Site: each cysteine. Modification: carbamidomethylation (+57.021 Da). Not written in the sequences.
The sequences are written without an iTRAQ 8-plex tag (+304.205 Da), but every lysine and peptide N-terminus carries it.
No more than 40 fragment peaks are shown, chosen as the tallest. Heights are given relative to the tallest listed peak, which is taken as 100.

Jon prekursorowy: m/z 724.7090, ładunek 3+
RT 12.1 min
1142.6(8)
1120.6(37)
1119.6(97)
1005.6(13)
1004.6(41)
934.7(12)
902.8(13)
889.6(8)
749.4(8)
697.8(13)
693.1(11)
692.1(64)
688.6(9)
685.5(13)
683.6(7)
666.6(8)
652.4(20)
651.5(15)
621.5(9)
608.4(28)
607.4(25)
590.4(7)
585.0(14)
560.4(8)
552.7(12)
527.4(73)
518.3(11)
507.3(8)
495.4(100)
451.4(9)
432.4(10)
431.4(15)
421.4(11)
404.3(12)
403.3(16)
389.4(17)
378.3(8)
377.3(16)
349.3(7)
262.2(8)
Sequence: RLEGEDDPDRSM[Oxidation]K
ID confidence: firm, 98%
Molecular formula: C75[13C]14H150N26[15N]2O32S
Calculated mass: 2171.1102 Da
Error: -2.3 ppm
Matched intensity: 42%
Bonds covered: 6 of 12
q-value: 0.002
From protein: Chromogranin-A (Chga, P10354)
Location: 376-388
Precursor neutral mass: 2171.105 Da
Matched peaks:
y4^2+	421.4
y1	451.4
y6-H2O^2+	518.3
y6^2+	527.4
b7^2+	560.4
y7^2+	585.0
b9^2+	666.6
y3	685.5
b5	889.6
b6	1004.6
b6 iso1	1005.6
b7	1119.6
b7 iso1	1120.6

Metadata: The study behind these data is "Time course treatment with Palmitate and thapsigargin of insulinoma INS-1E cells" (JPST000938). The origin of the sample is Rattus rattus. Recorded for this sample: material: INS-1E insulinoma cells; strain: INS-1E. Protein cleavage by trypsin. The measurements used LTQ Orbitrap Velos as the mass spectrometer and CID for fragmentation. The fragment scans are low resolution (about ±0.5 m/z).